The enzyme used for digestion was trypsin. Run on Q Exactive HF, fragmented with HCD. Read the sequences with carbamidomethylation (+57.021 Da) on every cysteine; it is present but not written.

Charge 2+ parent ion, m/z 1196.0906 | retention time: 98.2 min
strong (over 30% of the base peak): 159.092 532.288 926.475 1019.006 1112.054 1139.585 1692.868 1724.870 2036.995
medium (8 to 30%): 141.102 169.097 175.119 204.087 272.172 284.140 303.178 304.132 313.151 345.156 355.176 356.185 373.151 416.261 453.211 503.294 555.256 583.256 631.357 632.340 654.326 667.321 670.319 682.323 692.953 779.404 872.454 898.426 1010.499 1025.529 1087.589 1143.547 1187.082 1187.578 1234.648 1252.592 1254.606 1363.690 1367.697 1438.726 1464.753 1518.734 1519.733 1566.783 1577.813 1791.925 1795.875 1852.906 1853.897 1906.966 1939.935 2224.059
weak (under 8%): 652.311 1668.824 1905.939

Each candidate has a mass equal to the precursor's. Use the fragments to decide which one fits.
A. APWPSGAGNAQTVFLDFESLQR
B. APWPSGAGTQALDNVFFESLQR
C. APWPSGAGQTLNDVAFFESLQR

B: APWPSGAGTQALDNVFFESLQR.

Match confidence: 0.99
Identified fragments: 1019.006 (y19++) | 159.092 (imm W) | 2036.995 (y19) | 1139.585 (y9) | 926.475 (y7) | 1112.054 (y20++) | 1724.870 (y15) | 503.294 (y4) | 779.404 (y6) | 355.176 (b3) | 1254.606 (y10) | 169.097 (b2) | 1438.726 (y12) | 632.340 (y5) | 175.119 (y1) | 1367.697 (y11) | 284.140 (internal PW) | 1010.499 (y19-NH3++) | 141.102 (a2) | 1853.897 (y17 isotope) | 1187.578 (p-NH3++) | 667.321 (b7) | 1939.935 (y18) | 1252.592 (b13) | 1566.783 (y13) | 1025.529 (y8) | 303.178 (y2) | 1852.906 (y17) | 416.261 (y3) | 1795.875 (y16) | 313.151 (internal PSGA) | 1187.082 (p-H2O++)